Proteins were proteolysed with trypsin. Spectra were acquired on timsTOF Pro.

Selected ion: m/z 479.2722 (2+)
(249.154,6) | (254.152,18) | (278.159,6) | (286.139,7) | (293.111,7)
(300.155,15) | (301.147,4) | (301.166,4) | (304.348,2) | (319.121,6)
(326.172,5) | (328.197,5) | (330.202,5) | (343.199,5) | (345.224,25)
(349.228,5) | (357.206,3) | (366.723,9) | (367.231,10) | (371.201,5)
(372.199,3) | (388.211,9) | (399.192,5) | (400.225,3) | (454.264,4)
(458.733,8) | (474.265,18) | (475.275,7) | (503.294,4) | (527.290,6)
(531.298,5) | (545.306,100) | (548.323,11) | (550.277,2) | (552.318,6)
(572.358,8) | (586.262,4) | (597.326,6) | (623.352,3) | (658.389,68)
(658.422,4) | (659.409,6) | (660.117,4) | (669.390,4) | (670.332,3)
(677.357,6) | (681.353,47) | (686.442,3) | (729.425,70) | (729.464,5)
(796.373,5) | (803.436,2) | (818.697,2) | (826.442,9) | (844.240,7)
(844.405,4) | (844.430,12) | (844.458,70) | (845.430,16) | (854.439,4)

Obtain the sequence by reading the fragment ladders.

The 2+ precursor at m/z 479.2722 corresponds to a neutral mass of 956.530 Da.

We read the y series from the C-terminus, starting from water plus a proton (19.018):
y? 345.224: +326.206 = unidentified residues
y? 474.265: +129.041 = E
y? 545.306: +71.041 = A
y? 658.389: +113.083 = L/I
y? 729.425: +71.036 = A
y? 844.458: +115.033 = D
Step from the final y ion to the whole peptide (MH+): 113.08 = L/I

b fragments, read from the N-terminus, starting with one proton (1.007):
b? 300.155: +299.148 = a gap consistent with L/I + W
b? 670.332: +370.177 = unidentified residues
Remainder from the last b ion to MH+ minus water: 269.19 = a gap consistent with L/I + R

Between the cleavages of b 670.332 and y 345.224, by the precursor mass: 57.01 = G

Combined: LDALAEG[269.19]. These steps give only the mass of each gap. Each L may be isoleucine.

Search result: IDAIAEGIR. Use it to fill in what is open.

IR weighs 269.185, for the gap of 269.19.
The peptide's calculated mass is 956.529 Da.

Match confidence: firm, 99%
Ions assigned:
y3	345.224
y4	474.265
y5	545.306
y6	658.389
y7	729.425
y8	844.458
b3	300.155
b7	670.332
y3-NH3	328.197
y5-H2O	527.290
y8-H2O	826.442